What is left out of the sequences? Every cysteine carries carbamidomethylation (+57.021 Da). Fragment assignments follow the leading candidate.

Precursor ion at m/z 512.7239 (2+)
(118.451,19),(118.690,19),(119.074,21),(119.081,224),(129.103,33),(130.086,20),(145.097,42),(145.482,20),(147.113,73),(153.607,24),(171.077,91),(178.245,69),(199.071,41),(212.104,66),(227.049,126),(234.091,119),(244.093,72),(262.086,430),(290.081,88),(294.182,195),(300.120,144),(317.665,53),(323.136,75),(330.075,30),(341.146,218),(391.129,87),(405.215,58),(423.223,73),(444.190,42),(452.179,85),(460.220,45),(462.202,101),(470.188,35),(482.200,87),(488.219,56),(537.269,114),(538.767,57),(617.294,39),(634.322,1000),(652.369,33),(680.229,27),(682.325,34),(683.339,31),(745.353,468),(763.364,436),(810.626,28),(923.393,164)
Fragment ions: 147.113 is y1+ | 294.182 is y2+ | 423.223 is y3+ | 537.269 is y4+ | 634.322 is y5+ | 317.665 is y5++ | 763.364 is y6+ | 923.393 is y7+ | 462.202 is y7++ | 262.086 is b2+ | 391.129 is b3+ | 129.103 is y1-H2O+ | 130.086 is y1-NH3+ | 405.215 is y3-H2O+ | 617.294 is y5-NH3+ | 745.353 is y6-H2O+ | 234.091 is a2+ | 212.104 is internal-PN | 244.093 is internal-NE | 290.081 is internal-CE | 323.136 is internal-EPN-H2O | 341.146 is internal-EPN | 470.188 is internal-EPNE | 488.219 is internal-PNEF
Assignment: TCEPNEFK - 0.99
Mods: only the fixed ones; Calculated mass: 1023.4331 Da; Share of listed intensity explained: 75%; Protein: Basement membrane proteoglycan (unc-52, Q06561); Position in protein: 189-196; Taxon: Caenorhabditis elegans; Order taken from the database: none

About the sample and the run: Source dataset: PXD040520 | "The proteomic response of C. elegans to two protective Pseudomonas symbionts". Organism of origin: Caenorhabditis elegans. Sample details: material: whole body; genotype: wild type; treatment: Escherichia coli OP50 (control); time: 12 h post L4 (young adult); medium: peptone-free medium plates. Proteins were digested with trypsin. Peptides were fragmented with HCD and the spectra were recorded on Orbitrap Fusion Lumos.